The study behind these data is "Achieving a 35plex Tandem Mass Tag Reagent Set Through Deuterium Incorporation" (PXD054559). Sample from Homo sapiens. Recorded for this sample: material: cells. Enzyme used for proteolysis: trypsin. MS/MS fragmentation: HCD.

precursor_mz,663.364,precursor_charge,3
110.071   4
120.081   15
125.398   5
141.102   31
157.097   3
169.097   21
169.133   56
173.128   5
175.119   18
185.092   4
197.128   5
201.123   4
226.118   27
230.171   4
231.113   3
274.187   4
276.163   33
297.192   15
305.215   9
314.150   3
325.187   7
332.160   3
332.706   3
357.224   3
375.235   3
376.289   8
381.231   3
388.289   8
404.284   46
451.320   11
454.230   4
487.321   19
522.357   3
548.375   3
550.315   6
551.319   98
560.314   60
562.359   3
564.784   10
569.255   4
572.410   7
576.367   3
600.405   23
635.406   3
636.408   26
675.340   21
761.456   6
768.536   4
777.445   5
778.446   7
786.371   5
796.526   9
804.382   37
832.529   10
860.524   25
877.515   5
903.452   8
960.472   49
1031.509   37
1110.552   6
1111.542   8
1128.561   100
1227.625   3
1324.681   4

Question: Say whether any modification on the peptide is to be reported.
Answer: Yes, report a TMTpro tag on the N-terminus and oxidation on M2.

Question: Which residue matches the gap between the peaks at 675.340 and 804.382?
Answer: gap=129.042; residue=glutamate (E); residue mass=129.043

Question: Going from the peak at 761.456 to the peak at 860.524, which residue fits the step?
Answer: The match is valine (V): gap 99.068, residue mass 99.068.

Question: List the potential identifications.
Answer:
- (+304.21)-VM(+15.99)IPVPAGVEDGQTVR [0.99]

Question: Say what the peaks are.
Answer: 1128.561 is y11; 551.319 is b2; 560.314 is y5; 169.133 is int(PV-CO); 960.472 is y9; 404.284 is b1; 1031.509 is y10; 804.382 is y7; 141.102 is int(PA-CO); 226.118 is int(PAG); 636.408 is a3; 860.524 is b5; 600.405 is b3-CH4SO; 169.097 is int(PA); 675.340 is y6; 487.321 is b2-CH4SO; 175.119 is y1; 564.784 is y11++; 832.529 is a5; 305.215 is whole tag; 796.526 is b5-CH4SO; 903.452 is y8; 376.289 is a1; 1111.542 is y11-NH3; 325.187 is int(VPAG); 1110.552 is y11-H2O; 761.456 is b4; 173.128 is int(TV-CO); 786.371 is y7-H2O; 197.128 is int(PV); 1324.681 is y13; 201.123 is int(TV); 569.255 is int(PAGVED); 454.230 is int(PAGVE); 274.187 is y2; 357.224 is y3-H2O; 375.235 is y3; 157.097 is int(GV); 1227.625 is y12

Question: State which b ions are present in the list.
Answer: b1, b2, b4 and b5.

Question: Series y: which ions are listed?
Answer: y1, y2, y3, y5, y6, y7, y8, y9, y10, y11, y12 and y13.